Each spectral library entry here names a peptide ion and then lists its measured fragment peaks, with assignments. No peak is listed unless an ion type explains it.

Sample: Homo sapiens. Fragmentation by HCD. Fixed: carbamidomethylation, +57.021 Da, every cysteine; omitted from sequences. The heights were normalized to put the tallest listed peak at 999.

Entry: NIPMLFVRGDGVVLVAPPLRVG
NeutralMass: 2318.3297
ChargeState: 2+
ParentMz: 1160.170
peaks:
  200.139: 142  # a2
  201.105: 51  # int. PM-CO
  228.133: 59  # b2
  229.100: 114  # int. PM
  342.184: 118  # int. IPM
  489.250: 62  # int. PMLF
  569.311: 40  # b5
  621.371: 482  # y6-NH3
  638.397: 503  # y6
  692.407: 85  # y7-NH3
  709.434: 230  # y7
  716.386: 104  # b6
  808.503: 62  # y8
  921.584: 105  # y9
  971.548: 113  # b8
  1020.651: 64  # y10
  1028.575: 38  # b9
  1038.090: 59  # y20-NH3++
  1038.596: 86  # y20-NH3++ isotope
  1046.606: 170  # y20++
  1073.125: 123  # b20++
  1143.597: 984  # b10
  1151.177: 109  # prec-H2O++
  1151.660: 596  # prec-NH3++
  1176.743: 999  # y12
  1274.759: 39  # y13-NH3
  1348.789: 207  # y14
  1398.762: 42  # b13
  1487.869: 43  # y15-NH3
  1488.877: 51  # y15-NH3 isotope
  1511.832: 44  # b14
  1586.922: 51  # y16-NH3
  1610.903: 97  # b15
  1681.947: 344  # b16
  1733.999: 70  # y17-NH3
Certainty: high, 99%

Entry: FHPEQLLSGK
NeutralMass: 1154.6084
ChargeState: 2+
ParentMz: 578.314
peaks:
  110.072: 208  # imm. H
  120.082: 29  # imm. F
  129.103: 47  # y1-H2O
  130.087: 17  # y1-NH3
  147.113: 54  # y1
  204.135: 27  # y2
  227.104: 56  # int. PE
  257.141: 280  # a2
  258.112: 13  # int. EQ
  285.136: 999  # b2
  291.167: 70  # y3
  355.163: 186  # int. PEQ
  379.209: 12  # y7-NH3++
  386.240: 12  # y4-H2O
  404.252: 75  # y4
  468.247: 138  # int. PEQL
  495.774: 47  # y9-H2O++
  504.777: 23  # y9++
  517.336: 28  # y5
  581.330: 84  # int. PEQLL
  645.398: 46  # y6
  668.364: 64  # int. PEQLLS
  774.442: 22  # y7
  853.486: 55  # y8-H2O
  871.493: 722  # y8
Certainty: high, 99%

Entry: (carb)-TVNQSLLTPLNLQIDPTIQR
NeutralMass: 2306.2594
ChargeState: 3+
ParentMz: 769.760
peaks:
  171.111: 24  # int. TP-CO
  173.128: 104  # int. SL-CO
  175.118: 87  # y1
  183.112: 18  # int. SL-H2O
  183.149: 31  # int. PL-CO
  199.109: 19  # int. TP
  200.139: 27  # int. LN-CO
  201.122: 73  # int. SL
  211.143: 78  # int. PL
  214.117: 17  # int. VN
  226.118: 108  # b2-H2O
  228.134: 24  # int. LN
  242.148: 62  # int. LQ
  243.108: 86  # int. NQ
  244.129: 27  # b2
  303.177: 67  # y2
  325.186: 176  # int. PLN
  330.141: 23  # int. NQS
  356.192: 17  # y6-H2O++
  358.170: 37  # b3
  438.270: 76  # int. PLNL
  443.226: 29  # int. NQSL
  486.226: 69  # b4
  555.254: 100  # b5-H2O
  573.262: 33  # b5
  614.359: 999  # y5
  668.342: 65  # b6-H2O
  729.384: 154  # y6
  842.470: 180  # y7
  953.511: 61  # y8-NH3
  970.515: 159  # y8
  1083.617: 32  # y9
  1197.663: 38  # y10
  1310.750: 23  # y11
  1407.774: 89  # y12
Certainty: high, 99%